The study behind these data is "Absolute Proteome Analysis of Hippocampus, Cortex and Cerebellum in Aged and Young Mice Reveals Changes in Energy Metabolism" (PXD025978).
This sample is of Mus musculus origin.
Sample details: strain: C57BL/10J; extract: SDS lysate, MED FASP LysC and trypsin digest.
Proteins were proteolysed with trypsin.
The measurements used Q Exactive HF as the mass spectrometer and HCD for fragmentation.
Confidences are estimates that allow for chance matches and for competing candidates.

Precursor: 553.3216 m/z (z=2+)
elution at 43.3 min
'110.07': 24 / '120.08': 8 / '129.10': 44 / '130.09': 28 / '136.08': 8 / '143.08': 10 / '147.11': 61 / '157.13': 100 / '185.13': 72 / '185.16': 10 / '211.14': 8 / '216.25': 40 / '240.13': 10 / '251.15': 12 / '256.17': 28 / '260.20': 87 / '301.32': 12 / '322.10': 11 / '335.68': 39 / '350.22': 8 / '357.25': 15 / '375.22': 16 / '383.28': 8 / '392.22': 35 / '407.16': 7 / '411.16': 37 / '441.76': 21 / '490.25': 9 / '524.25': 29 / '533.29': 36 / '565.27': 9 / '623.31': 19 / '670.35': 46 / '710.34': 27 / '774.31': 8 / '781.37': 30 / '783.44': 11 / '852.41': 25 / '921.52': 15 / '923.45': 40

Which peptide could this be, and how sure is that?
ALANELHPIK
Assignment confidence: 0.99
Runners-up: nothing close

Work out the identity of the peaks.
157.13 a2
260.20 y2
185.13 b2
147.11 y1
129.10 y1-H2O
130.09 y1-NH3
256.17 b3
110.07 imm H
357.25 y3
921.52 y8
251.15 int LH
211.14 int PI
Probably co-isolated: ALAAAGYDVEK (2+, m/z 554.29): y3 375.22, y4 490.25, y6 710.34, y7 781.37, y8 852.41, y9 923.45